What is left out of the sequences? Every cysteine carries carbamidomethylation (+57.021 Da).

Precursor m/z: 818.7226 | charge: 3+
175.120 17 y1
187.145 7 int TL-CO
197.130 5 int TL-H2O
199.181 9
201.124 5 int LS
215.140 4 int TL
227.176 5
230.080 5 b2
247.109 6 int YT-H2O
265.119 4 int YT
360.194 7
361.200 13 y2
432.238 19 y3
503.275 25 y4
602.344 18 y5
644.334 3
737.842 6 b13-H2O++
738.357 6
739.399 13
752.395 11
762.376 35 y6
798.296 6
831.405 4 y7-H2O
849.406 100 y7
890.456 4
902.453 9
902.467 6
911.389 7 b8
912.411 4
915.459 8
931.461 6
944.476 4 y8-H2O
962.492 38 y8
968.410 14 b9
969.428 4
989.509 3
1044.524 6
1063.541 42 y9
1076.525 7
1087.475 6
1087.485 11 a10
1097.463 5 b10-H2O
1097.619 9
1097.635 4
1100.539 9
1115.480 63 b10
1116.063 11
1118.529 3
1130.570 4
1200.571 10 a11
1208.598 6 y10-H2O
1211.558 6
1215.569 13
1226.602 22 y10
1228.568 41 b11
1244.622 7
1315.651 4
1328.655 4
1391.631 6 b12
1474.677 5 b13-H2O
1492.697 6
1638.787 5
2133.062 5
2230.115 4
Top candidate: NDTNTHDLGFLYTLSCVAAWR
Estimated confidence: 99%
Modified residues: only the fixed ones
Monoisotopic mass: 2453.1434 Da
Mass error: +1.0 ppm
Backbone bonds with an ion: 14 of 20
Stretches of unproven order: N1-D2, T3-L8

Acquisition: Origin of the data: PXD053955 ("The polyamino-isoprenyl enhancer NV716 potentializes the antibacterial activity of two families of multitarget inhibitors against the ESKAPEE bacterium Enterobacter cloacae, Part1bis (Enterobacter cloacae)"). The sample was obtained from Enterobacter cloacae. Enzyme used for proteolysis: trypsin. Data were collected on Q Exactive Plus. Fragment peaks have been charge-reduced to 1+ wherever their charge could be determined.